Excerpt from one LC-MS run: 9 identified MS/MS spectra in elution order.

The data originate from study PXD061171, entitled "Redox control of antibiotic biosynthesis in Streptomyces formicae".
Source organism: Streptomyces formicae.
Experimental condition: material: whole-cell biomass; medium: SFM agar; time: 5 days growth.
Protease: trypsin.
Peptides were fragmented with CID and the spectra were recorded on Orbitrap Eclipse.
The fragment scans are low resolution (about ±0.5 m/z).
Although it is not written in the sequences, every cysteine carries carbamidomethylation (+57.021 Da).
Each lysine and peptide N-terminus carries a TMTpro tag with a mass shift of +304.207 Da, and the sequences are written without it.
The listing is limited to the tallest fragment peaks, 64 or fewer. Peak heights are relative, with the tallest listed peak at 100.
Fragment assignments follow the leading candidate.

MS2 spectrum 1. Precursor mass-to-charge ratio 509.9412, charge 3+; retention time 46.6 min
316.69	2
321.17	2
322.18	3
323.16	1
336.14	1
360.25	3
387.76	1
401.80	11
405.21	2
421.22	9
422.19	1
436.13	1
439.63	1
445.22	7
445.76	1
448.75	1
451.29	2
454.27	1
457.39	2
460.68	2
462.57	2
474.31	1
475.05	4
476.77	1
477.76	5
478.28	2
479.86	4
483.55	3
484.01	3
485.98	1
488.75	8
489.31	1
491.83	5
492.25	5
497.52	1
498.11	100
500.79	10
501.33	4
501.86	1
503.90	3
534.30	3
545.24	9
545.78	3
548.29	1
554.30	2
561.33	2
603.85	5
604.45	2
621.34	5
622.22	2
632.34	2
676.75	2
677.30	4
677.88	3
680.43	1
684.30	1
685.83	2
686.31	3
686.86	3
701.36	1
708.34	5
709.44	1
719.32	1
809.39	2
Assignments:
ion	m/z
y2 +M[Oxidation]R	322.18
y3 +V	421.22
y4 +L	534.30
y5 +S	621.34
y6 +S	708.34
y7 +T	809.39
b8^2	498.11
b10^2 +LV	603.85
b6-H2O^2	401.80
b8-H2O^2	488.75
b9-H2O^2	545.24
y3 M+1	422.19
y5 M+1	622.22
y6 M+1	709.44
Rank 1: AANASTSSLVM[Oxidation]R
Probability: 90%
PTMs: oxidation on M11
Share of listed intensity explained: 57%
Neutral mass: 1526.802 Da

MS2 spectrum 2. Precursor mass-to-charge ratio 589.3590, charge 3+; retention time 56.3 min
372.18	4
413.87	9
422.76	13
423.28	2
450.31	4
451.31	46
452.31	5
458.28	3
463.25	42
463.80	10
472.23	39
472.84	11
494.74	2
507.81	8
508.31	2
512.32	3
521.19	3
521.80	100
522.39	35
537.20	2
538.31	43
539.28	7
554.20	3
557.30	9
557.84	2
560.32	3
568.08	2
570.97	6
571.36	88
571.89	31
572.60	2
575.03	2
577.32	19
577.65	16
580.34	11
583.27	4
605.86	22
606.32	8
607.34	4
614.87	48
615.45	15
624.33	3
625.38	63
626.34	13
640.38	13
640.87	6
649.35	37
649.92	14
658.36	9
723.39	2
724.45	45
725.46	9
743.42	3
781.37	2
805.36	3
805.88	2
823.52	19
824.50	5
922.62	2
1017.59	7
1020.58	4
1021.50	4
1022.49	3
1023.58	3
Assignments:
ion	m/z
y1 +K	451.31
y2 +S	538.31
y3 +S	625.38
y4 +V	724.45
y5 +V	823.52
y6 +V	922.62
y7 +T	1023.58
y7^2	512.32
b4	743.42
b4^2	372.18
b5^2 +T	422.76
b6^2 +V	472.23
b7^2 +V	521.80
b8^2 +V	571.36
b9^2 +S	614.87
b10^2 +S	658.36
b5-H2O^2	413.87
b6-H2O^2	463.25
b9-H2O^2	605.86
b10-H2O^2	649.35
y1 M+1	452.31
y2 M+1	539.28
y3 M+1	626.34
y5 M+1	824.50
Rank 1: TSHITVVVSSK
Probability: 99%
PTMs: only the fixed ones
Share of listed intensity explained: 70%
Neutral mass: 1765.055 Da

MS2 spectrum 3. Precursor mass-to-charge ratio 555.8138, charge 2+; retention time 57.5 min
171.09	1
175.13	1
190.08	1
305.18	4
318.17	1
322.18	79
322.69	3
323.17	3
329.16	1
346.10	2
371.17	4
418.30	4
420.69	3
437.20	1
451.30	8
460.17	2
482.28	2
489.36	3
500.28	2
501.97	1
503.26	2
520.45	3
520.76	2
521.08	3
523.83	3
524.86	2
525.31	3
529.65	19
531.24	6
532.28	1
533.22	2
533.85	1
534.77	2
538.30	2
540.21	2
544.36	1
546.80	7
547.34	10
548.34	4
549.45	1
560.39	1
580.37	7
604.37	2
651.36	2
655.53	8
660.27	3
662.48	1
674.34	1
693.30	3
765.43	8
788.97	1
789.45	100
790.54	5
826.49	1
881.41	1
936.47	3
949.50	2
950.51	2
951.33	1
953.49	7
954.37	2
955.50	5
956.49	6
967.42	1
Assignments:
ion	m/z
y2 +FR	322.18
y6	693.30
b1 +L	418.30
b2 +A	489.36
b5 +AND	789.45
b6 +F	936.47
y2-NH3	305.18
y4-H2O	533.22
precursor-H2O^2	546.80
b5 M+1	790.54
Rank 1: LAANDFR
Probability: 95%
PTMs: only the fixed ones
Share of listed intensity explained: 55%
Neutral mass: 1109.613 Da

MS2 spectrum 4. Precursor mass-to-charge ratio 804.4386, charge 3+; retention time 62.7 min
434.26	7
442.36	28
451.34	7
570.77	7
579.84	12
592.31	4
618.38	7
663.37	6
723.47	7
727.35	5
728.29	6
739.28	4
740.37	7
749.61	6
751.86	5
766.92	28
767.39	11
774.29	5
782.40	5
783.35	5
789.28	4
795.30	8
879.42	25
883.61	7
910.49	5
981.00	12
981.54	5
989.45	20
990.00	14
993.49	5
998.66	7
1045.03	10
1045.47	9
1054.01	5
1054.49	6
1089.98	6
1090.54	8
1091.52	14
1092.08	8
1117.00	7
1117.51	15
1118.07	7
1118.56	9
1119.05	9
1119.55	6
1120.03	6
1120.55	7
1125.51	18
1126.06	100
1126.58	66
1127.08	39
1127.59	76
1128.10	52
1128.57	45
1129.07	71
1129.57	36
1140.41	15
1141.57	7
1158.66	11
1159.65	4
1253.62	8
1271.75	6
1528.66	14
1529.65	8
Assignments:
ion	m/z
y1 +K	451.34
y2 +K	883.61
y2^2	442.36
y3 +D	998.66
y4 +C	1158.66
y4^2	579.84
y5 +I	1271.75
y7^2 +NF	766.92
y10^2 +ATD	910.49
y12^2 +SA	989.45
b3 +ESA	592.31
b4 +A	663.37
b6 +TD	879.42
b7 +N	993.49
b8 +F	1140.41
b9 +I	1253.62
b11 +CD	1528.66
b9-H2O^2	618.38
y4 M+1	1159.65
b11 M+1	1529.65
Rank 1: ESAATDNFICDKK
Probability: 99%
PTMs: only the fixed ones
Share of listed intensity explained: 23%
Neutral mass: 2410.294 Da

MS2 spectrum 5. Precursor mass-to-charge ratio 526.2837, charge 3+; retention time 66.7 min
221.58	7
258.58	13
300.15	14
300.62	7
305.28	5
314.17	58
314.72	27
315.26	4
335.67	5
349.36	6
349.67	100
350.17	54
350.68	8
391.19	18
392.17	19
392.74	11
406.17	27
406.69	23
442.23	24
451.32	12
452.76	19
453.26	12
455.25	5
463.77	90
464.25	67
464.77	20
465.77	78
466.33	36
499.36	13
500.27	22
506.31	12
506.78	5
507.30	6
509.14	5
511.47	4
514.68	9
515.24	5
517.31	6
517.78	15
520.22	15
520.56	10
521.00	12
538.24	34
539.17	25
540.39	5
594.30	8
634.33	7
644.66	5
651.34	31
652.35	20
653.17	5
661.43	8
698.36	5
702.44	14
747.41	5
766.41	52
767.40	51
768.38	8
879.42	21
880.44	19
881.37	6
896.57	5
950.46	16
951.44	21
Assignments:
ion	m/z
y3 +TDR	391.19
y4 +F	538.24
y5 +L	651.34
y6 +D	766.41
y7 +L	879.42
y8 +A	950.46
b1 +H	442.23
b1^2	221.58
b2 +G	499.36
b3^2 +Q	314.17
b4 +A	698.36
b4^2	349.67
b5^2 +L	406.17
b6^2 +D	463.77
y5-NH3	634.33
Rank 1: HGQALDLFTDR
Probability: 99%
PTMs: only the fixed ones
Share of listed intensity explained: 39%
Neutral mass: 1575.829 Da

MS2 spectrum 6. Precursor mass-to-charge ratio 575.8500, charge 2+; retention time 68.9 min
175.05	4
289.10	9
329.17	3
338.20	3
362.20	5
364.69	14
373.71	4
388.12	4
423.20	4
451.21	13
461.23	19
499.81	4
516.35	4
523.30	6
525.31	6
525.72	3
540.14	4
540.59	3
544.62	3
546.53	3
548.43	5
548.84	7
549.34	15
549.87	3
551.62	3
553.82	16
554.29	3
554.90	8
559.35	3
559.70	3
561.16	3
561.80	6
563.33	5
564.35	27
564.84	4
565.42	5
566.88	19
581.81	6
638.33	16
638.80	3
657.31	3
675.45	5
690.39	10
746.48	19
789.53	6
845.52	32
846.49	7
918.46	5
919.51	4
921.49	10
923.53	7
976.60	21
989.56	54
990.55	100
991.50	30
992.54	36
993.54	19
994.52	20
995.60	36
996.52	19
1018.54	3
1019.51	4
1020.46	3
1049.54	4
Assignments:
ion	m/z
y1 +R	175.05
y6	690.39
y7 +V	789.53
b1 +G	362.20
b2 +V	461.23
b4 +IT	675.45
b5 +A	746.48
b6 +V	845.52
b7 +M	976.60
y3-NH3	388.12
y5-H2O	559.35
a3	546.53
y2-NH3 or y5^2	289.10
precursor-H2O^2	566.88
b6 M+1	846.49
Rank 1: GVITAVMR
Probability: 99%
PTMs: only the fixed ones
Share of listed intensity explained: 23%
Neutral mass: 1149.685 Da

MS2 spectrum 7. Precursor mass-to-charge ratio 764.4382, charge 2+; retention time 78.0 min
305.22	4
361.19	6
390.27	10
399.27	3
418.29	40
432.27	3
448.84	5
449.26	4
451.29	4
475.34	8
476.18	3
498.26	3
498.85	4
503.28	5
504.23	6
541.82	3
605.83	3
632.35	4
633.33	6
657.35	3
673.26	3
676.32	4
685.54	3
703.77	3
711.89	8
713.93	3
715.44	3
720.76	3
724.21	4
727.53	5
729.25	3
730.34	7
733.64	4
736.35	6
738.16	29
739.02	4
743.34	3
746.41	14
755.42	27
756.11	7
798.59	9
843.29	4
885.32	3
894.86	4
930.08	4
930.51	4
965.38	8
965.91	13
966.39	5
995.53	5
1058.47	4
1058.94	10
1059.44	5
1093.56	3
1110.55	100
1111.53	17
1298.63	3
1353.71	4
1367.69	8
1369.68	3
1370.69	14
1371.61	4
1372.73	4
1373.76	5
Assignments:
ion	m/z
y4	504.23
y5 +E	633.33
y6 +P	730.34
y10	1110.55
b1 +I	418.29
b4 +PGL	685.54
b5 +L	798.59
b10	1353.71
y9-H2O	995.53
y10-NH3	1093.56
a1	390.27
precursor-H2O^2	755.42
y10 M+1	1111.53
Rank 1: IPGLLPEEAER
Probability: 99%
PTMs: only the fixed ones
Share of listed intensity explained: 46%
Neutral mass: 1526.862 Da

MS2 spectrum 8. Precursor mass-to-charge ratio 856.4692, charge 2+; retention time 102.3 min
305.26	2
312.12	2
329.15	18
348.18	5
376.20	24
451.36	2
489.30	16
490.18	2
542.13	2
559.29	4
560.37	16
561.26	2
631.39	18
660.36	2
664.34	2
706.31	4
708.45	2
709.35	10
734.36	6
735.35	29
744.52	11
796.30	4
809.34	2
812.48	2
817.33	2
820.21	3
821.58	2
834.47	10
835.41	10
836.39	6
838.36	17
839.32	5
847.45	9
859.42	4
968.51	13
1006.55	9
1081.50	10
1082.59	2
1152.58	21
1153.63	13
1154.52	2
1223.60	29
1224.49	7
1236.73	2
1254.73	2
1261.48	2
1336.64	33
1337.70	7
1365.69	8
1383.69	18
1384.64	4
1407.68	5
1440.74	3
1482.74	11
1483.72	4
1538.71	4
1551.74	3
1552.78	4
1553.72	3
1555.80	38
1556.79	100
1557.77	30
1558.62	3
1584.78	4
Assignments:
ion	m/z
y3 +GPR	329.15
y5 +TE	559.29
y6 +F	706.31
y8 +DF	968.51
y9 +L	1081.50
y10 +A	1152.58
y11 +A	1223.60
y12 +L	1336.64
b1 +A	376.20
b2 +L	489.30
b3 +A	560.37
b4 +A	631.39
b5 +L	744.52
b6 +D	859.42
b7 +F	1006.55
b8 +F	1153.63
b9 +T	1254.73
b10 +E	1383.69
b11 +G	1440.74
y3-NH3	312.12
y7-H2O	835.41
b9-H2O	1236.73
b10-H2O	1365.69
a1	348.18
precursor-H2O^2	847.45
b2 M+1	490.18
b3 M+1	561.26
y9 M+1	1082.59
b8 M+1	1154.52
y11 M+1	1224.49
y12 M+1	1337.70
b10 M+1	1384.64
Rank 1: ALAALDFFTEGPR
Probability: 99%
PTMs: only the fixed ones
Share of listed intensity explained: 51%
Neutral mass: 1710.924 Da

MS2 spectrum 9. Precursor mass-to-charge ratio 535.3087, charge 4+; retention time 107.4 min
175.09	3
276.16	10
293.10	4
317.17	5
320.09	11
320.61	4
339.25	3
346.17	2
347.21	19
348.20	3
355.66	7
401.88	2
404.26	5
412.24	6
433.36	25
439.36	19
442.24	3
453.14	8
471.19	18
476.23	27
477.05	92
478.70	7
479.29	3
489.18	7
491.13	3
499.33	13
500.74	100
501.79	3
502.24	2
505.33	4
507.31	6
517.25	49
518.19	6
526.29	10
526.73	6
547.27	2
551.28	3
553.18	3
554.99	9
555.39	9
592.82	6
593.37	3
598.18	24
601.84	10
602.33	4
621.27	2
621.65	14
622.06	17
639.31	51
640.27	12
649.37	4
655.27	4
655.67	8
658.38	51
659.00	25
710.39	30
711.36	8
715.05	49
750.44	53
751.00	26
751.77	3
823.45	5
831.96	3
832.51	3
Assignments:
ion	m/z
y1 +R	175.09
y2 +T	276.16
y3 +A	347.21
y4 +E	476.23
y5 +Y	639.31
y5^2	320.09
y6 +A	710.39
y7 +L	823.45
y7^2	412.24
b8^2	601.84
b9^2 +L	658.38
b10^2 +L	715.05
b11^2 +A	750.44
b12^2 +Y	831.96
y5-H2O	621.27
a1	433.36
y5 M+1	640.27
y6 M+1	711.36
Rank 1: RLADELVTLLAYEATR
Probability: 99%
PTMs: only the fixed ones
Share of listed intensity explained: 40%
Neutral mass: 2137.206 Da